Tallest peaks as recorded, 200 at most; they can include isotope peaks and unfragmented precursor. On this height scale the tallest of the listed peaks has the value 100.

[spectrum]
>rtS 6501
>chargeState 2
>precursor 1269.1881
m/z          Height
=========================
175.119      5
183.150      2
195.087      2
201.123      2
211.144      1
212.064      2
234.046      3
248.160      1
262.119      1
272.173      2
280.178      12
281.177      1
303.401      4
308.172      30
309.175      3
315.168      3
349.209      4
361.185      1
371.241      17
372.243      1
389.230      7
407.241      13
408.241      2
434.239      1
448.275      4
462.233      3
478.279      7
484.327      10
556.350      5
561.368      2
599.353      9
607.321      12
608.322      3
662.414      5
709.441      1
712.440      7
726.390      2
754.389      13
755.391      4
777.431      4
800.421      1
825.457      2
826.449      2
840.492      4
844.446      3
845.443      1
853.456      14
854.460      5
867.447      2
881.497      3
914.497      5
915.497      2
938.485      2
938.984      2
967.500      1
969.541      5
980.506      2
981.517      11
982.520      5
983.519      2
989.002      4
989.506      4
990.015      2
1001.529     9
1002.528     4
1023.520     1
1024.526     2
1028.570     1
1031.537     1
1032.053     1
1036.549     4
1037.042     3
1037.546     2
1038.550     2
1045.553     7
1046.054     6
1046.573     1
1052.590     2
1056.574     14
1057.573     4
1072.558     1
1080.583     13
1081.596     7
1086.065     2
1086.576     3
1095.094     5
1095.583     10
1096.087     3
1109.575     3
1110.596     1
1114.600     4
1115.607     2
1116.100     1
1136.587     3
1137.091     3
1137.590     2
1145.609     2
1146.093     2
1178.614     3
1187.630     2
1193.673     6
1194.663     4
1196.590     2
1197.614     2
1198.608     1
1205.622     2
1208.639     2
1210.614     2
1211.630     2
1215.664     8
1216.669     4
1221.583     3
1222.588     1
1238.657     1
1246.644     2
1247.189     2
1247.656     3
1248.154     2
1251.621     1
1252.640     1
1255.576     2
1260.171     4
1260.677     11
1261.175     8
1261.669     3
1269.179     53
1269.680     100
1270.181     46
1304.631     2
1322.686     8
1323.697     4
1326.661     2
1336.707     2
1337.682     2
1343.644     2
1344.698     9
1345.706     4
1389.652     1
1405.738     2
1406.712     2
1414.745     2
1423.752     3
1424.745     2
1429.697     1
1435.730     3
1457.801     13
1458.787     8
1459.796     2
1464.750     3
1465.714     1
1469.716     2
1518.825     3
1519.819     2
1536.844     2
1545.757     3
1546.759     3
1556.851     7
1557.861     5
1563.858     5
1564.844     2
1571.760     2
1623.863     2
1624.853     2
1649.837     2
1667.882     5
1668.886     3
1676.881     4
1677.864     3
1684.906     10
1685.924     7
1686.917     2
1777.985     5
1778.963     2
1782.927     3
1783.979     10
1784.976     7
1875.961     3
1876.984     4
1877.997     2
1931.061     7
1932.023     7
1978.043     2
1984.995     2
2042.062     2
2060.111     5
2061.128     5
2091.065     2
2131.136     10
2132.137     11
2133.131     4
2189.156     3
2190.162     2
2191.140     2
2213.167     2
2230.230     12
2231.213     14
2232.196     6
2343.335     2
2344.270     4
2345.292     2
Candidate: [+57.0215]-HLVAEFVQVLETLSHDTLVTTK
Confidence: 0.70
Measured neutral mass: 2536.362 Da
Marked peaks:
248.160,y2 +TK
349.209,y3 +T
448.275,y4 +V
561.368,y5 +L
662.414,y6 +T
777.431,y7 +D
914.497,y8 +H
1001.529,y9 +S
1114.600,y10 +L
1215.664,y11 +T
1344.698,y12 +E
1457.801,y13 +L
1556.851,y14 +V
1684.906,y15 +Q
1783.979,y16 +V
1931.061,y17 +F
2060.111,y18 +E
2131.136,y19 +A
2230.230,y20 +V
195.087,b1 +[+57.0215]-H
308.172,b2 +L
407.241,b3 +V
478.279,b4 +A
607.321,b5 +E
754.389,b6 +F
853.456,b7 +V
981.517,b8 +Q
1080.583,b9 +V
1193.673,b10 +L
1423.752,b12 +ET
1536.844,b13 +L
1623.863,b14 +S
1875.961,b16 +HD
938.485,b16^2+
989.002,b17^2+ +T
1045.553,b18^2+ +L
2189.156,b19 +V
1095.094,b19^2+
1145.609,b20^2+ +T
1667.882,y15-NH3
2042.062,y18-H2O
2213.167,y20-NH3
389.230,b3-H2O
1405.738,b12-H2O
1406.712,b12-NH3
1518.825,b13-H2O
980.506,b17-NH3^2+
1036.549,b18-H2O^2+
1086.065,b19-H2O^2+
1086.576,b19-NH3^2+
1136.587,b20-H2O^2+
1187.630,b21-NH3^2+
280.178,a2
726.390,a6
1052.590,a9
1260.171,prec-H2O^2+
1260.677,prec-NH3^2+
1269.179,prec^2+
201.123,internal-LS
309.175,b2 13C
408.241,b3 13C
608.322,b5 13C
755.391,b6 13C
854.460,b7 13C
915.497,y8 13C
938.984,b16^2+ 13C
982.520,b8 13C
983.519,b8 13C2
989.506,b17^2+ 13C
990.015,b17^2+ 13C2
1002.528,y9 13C
1037.042,b18-H2O^2+ 13C
1037.546,b18-H2O^2+ 13C2
1046.054,b18^2+ 13C
1081.596,b9 13C
1115.607,y10 13C
1137.091,b20-H2O^2+ 13C
1137.590,b20-H2O^2+ 13C2
1216.669,y11 13C
1261.175,prec-NH3^2+ 13C
1261.669,prec-NH3^2+ 13C2
1269.680,prec^2+ 13C
1270.181,prec^2+ 13C2
1345.706,y12 13C
1424.745,b12 13C
1519.819,b13-H2O 13C
1557.861,y14 13C
1624.853,b14 13C
1668.886,y15-NH3 13C
1685.924,y15 13C
1686.917,y15 13C2
1784.976,y16 13C
2061.128,y18 13C
2132.137,y19 13C
2133.131,y19 13C2
2190.162,b19 13C

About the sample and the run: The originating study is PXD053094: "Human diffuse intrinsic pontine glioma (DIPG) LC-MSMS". Sample: Homo sapiens. Recorded for this sample: material: anti-Flag immunoprecipitate from whole-cell lysate; extract: Flag affinity pull-down, SDS-PAGE gel bands. Protease: trypsin. Fragment spectra were generated by HCD and measured on Q Exactive HF.